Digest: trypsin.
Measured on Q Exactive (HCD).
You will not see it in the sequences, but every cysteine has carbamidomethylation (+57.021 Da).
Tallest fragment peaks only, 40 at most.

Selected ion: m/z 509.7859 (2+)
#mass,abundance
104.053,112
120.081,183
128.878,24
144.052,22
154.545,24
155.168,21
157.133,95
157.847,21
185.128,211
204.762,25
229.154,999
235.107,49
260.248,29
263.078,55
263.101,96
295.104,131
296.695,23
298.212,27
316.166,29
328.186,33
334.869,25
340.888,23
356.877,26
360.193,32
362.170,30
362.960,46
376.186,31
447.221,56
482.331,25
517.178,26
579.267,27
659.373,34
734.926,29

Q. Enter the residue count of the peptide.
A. The peptide is 9 residues long.

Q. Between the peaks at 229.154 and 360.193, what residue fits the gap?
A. Delta = 131.039; match: methionine (M) (residue mass 131.040).

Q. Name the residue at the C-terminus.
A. L/I, leucine or isoleucine.

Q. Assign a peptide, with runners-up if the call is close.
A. LAIVDFMPL
Confidence in the match: 0.95

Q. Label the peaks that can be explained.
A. 229.154 = y2; 185.128 = b2; 120.081 = imm F; 104.053 = imm M; 263.101 = internal DF; 157.133 = a2; 235.107 = internal DF-CO; 659.373 = b6; 328.186 = internal IVD; 360.193 = y3; 362.170 = internal VDF; 298.212 = b3

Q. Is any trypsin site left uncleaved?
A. Count: 0.